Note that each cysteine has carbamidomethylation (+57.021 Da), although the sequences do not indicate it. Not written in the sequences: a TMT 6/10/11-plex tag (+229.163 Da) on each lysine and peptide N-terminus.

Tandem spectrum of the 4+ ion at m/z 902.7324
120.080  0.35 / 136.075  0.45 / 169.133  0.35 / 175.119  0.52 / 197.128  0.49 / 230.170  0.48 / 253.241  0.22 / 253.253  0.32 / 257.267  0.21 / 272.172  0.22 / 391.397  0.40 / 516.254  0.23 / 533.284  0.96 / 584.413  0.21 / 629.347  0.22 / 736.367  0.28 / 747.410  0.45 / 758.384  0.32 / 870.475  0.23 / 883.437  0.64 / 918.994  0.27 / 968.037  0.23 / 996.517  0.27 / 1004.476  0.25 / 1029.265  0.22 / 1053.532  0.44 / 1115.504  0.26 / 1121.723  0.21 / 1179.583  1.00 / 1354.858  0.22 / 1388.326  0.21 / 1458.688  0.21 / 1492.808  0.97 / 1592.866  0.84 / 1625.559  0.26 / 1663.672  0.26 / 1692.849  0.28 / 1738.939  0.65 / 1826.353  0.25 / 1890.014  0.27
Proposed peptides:
* DNIGEVYKDVFPVITVLDQNDEIPNFR (0.90)
Molecular formula: C158[13C]8H257N37[15N]2O50; Precursor error: +0.8 ppm; Explained intensity: 39%; Backbone bonds with an ion: 8 of 26; Organism: Mytilus galloprovincialis; Residues whose order the peaks leave open: D1-G4, V6-D9, V10-F11, P12-V13, I14-Q19, N20-I23, P24-F26
Assigned peaks:
120.080,Imm-F
136.075,Imm-Y
175.119,y1
230.170,intact tag
516.254,y4-NH3
533.284,y4
629.347,b4
758.384,b5
968.037,b13++
1004.476,y8
1115.504,y9-NH3
1492.808,b9
1738.939,b11

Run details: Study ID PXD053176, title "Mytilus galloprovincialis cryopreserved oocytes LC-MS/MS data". The sample was taken from Mytilus galloprovincialis. Conditions of this sample: material: oocytes; multiplexed conditions: seawater control, DMSO 1.5 M, ethylene glycol 1.5 M, each cryoprotectant with flash freezing or monitored slow freezing; fraction: 5. Digest: trypsin. MS used: LTQ Orbitrap Elite.